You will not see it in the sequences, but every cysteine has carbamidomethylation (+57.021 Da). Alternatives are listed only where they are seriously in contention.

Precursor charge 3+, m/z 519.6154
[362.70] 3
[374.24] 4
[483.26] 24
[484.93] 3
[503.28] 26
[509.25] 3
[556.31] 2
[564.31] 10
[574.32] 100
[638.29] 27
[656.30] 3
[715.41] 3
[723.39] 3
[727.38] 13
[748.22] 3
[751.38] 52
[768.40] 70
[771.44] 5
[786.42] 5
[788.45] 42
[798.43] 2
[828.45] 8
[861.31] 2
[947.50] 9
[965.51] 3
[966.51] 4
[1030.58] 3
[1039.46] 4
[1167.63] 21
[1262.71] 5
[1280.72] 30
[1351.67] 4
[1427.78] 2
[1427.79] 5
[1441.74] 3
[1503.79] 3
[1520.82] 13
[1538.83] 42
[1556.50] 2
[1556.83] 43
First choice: EFLHELK[hydroxyisobutyryl]AENIK 0.90
Mods: hydroxyisobutyrylation on K7; Chemical formula: C71H113N17O22; Precursor mass error: -0.2 ppm; Explained intensity: 64%; Cleavages seen: 9 of 11; Protein: Glutamate carboxypeptidase 2 (Folh1, O35409); Protein's organism: Mus musculus; Observed mass: 1555.824 Da
Fragment annotation: 574.32: y5; 751.38: b6-H2O; 1556.83: p; 788.45: y6; 1280.72: y10; 638.29: b5-H2O; 503.28: y4; 483.26: b7-H2O++; 1167.63: y9; 1262.71: y10-H2O; 374.24: y3; 656.30: b5; 1030.58: y8; 509.25: b4-H2O; 965.51: b7-H2O; 1427.78: y11; 556.31: y5-H2O

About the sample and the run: The sample originates from Mus musculus. Kidney tissue ground in liquid nitrogen and lysed in 8 M urea with deacetylase inhibitors (NAM, TSA). Proteins reduced with DTT, alkylated with iodoacetamide and digested with trypsin. Lactyl-lysine peptides enriched, analysed by LC-MS/MS on a timsTOF Pro. The enzyme used for digestion was trypsin. The instrument used was timsTOF Pro. Processing: isotope clusters collapsed and converted to charge 1; other peaks left as measured.